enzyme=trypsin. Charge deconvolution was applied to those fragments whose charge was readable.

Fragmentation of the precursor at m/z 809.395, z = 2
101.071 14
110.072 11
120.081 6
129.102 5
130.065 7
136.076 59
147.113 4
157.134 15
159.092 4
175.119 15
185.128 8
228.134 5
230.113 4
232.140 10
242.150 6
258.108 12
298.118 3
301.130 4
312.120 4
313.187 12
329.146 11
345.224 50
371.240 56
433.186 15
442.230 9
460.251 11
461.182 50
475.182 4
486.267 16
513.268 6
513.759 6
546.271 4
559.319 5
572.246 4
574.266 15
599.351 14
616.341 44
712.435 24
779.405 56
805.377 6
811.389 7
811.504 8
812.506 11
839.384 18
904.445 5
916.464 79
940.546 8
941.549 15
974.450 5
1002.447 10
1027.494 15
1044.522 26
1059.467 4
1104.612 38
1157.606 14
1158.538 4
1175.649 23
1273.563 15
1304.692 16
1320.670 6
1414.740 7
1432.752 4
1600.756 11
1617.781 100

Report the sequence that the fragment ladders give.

The precursor sits at m/z 809.395 with charge 2+, so the neutral mass is 1616.775 Da.

Starting from water plus a proton (19.018), the y series reads from the C-terminus:
y1 175.119: +156.101 = R
y2 232.140: +57.021 = G
y3 345.224: +113.084 = L/I
y4 460.251: +115.027 = D
y5 559.319: +99.068 = V
y6 616.341: +57.022 = G
y7 779.405: +163.064 = Y
y8 916.464: +137.059 = H
y9 1044.522: +128.058 = Q
y10 1157.606: +113.084 = L/I
y11 1320.670: +163.064 = Y
Remainder from the last y ion to MH+: 297.11 = unidentified residues

Here is the b series, read from the N-terminus and starting from a proton (1.007):
b? 298.118: +297.111 = unidentified residues
b? 461.182: +163.064 = Y
b? 574.266: +113.084 = L/I
b? 839.384: +265.118 = maybe H + Q; order not shown
b? 1002.447: +163.063 = Y
b? 1059.467: +57.020 = G
b? 1158.538: +99.071 = V
b? 1273.563: +115.025 = D
From the final b ion to the full peptide (MH+, water subtracted): 326.21 = unidentified residues

That gives [297.111 Da]YLQHYGVDLGR; these steps do not settle the rest. Read L as L or I.

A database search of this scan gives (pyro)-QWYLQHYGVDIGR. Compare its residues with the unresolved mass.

(pyro)-QW accounts for the 297.111 gap (calc. 297.111).
The peptide's calculated mass is 1616.774 Da.

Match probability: 99%
Fragment annotation:
mz,ion
101.071,imm(Q)
110.072,imm(H)
136.076,imm(Y)
159.092,imm(W)
175.119,y(1)
232.140,y(2)
242.150,LQ internal
298.118,b(2)
301.130,HY internal
345.224,y(3)
433.186,a(3)
460.251,y(4)
461.182,b(3)
513.759,y(9)-H2O++
546.271,a(4)
559.319,y(5)
574.266,b(4)
616.341,y(6)
779.405,y(7)
811.389,a(6)
839.384,b(6)
916.464,y(8)
974.450,a(7)
1002.447,b(7)
1027.494,y(9)-NH3
1044.522,y(9)
1059.467,b(8)
1157.606,y(10)
1158.538,b(9)
1273.563,b(10)
1320.670,y(11)
1617.781,precursor